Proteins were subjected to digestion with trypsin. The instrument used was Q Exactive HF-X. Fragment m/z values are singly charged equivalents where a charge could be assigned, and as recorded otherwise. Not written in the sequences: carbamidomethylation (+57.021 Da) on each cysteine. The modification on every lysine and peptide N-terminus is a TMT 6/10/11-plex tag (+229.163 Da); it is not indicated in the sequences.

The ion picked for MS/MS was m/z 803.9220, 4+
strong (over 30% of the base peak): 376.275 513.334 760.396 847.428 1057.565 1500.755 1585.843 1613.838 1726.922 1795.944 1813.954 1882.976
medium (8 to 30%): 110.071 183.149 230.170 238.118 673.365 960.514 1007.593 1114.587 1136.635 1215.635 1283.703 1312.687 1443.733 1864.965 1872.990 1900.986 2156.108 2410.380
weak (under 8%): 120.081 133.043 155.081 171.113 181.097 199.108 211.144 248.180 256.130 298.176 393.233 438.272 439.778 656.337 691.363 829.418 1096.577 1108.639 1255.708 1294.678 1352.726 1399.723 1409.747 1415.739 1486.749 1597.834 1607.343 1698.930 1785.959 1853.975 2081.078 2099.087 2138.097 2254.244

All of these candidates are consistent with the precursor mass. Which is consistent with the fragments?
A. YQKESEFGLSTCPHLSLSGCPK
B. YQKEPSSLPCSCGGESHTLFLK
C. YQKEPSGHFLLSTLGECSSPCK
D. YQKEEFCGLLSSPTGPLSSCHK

Answer: D

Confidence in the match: 0.99
Ions assigned:
1613.838: b9
1500.755: b8
1726.922: b10
847.428: y5
513.334: y2
1882.976: b12-H2O
376.275: y1
1585.843: a9
1813.954: b11
760.396: y4
1057.565: y7
1795.944: b11-H2O
1114.587: y8
673.365: y3
230.170: whole tag
1900.986: b12
1312.687: y10
1136.635: b5
1443.733: b7
1283.703: b6
2156.108: b15
1872.990: a12
960.514: y6
1215.635: y9
183.149: PL-CO internal
1007.593: b4
110.071: Imm-H
238.118: PTG-H2O internal
155.081: GP internal
1415.739: a7
829.418: y5-H2O
2099.087: b14
256.130: PTG internal
181.097: PT-H2O internal
1785.959: a11
1698.930: a10
171.113: GL internal
1399.723: y11
1486.749: y12
1255.708: a6
2138.097: b15-H2O
133.043: Imm-C(cam)
1108.639: a5
211.144: PL internal
393.233: b1
2081.078: b14-H2O
199.108: PT internal
298.176: PLS internal
1096.577: y8-H2O
1294.678: y10-H2O
691.363: y11-H2O^2
439.778: b3^2
120.081: Imm-F
656.337: y3-NH3